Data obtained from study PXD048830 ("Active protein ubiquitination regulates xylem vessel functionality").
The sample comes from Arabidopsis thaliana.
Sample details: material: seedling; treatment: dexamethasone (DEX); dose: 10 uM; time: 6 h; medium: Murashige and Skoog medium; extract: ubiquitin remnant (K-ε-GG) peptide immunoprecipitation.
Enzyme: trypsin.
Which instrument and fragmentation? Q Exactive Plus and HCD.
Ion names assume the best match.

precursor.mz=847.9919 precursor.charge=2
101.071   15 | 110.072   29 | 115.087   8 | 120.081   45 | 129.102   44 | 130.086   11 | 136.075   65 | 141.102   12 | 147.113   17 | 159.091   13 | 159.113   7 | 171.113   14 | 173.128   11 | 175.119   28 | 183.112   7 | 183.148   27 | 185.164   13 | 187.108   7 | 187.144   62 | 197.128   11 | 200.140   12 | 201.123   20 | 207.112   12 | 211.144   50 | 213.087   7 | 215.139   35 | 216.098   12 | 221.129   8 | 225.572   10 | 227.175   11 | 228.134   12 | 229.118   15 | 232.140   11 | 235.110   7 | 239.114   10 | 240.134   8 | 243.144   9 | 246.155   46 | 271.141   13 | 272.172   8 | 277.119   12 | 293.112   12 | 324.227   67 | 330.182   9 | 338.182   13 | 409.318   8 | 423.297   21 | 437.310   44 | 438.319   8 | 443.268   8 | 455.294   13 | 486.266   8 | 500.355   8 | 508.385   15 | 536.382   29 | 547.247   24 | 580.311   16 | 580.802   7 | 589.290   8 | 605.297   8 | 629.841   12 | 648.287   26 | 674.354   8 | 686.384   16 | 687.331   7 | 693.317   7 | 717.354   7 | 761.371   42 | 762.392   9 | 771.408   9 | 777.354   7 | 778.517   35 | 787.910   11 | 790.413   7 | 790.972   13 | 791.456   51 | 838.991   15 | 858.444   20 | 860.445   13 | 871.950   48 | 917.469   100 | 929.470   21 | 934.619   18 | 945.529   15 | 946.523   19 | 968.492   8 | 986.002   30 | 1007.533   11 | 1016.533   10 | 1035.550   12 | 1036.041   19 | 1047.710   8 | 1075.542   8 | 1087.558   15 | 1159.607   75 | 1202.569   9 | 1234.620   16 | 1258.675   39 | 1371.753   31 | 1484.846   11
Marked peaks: 917.469 -> y9; 1159.607 -> y10; 324.227 -> b3; 187.144 -> int(LT-CO); 791.456 -> y14++; 211.144 -> b2; 246.155 -> y2; 437.310 -> b4; 761.371 -> y7; 1258.675 -> y11; 215.139 -> int(LT); 778.517 -> b6; 1371.753 -> y12; 536.382 -> b5; 175.119 -> y1; 183.148 -> a2; 648.287 -> y6; 547.247 -> y5; 423.297 -> int(PILV); 934.619 -> b8; 686.384 -> y12++; 580.311 -> y10++; 838.991 -> parent-H2O++; 508.385 -> a5; 860.445 -> y8; 455.294 -> int(LVK[GG]); 629.841 -> y11++; 227.175 -> int(IL); 197.128 -> int(LT-H2O); 1484.846 -> y13; 409.318 -> a4
Peptide matches:
- LPILVK[GG]GVLTGEDAR (confidence 0.99)
Mods: a diglycine remnant of ubiquitin on K6; Molecular formula: C75H131N21O23; Monoisotopic mass: 1693.9727 Da; Cleavages seen: 12 of 14; Observed mass: 1693.969 Da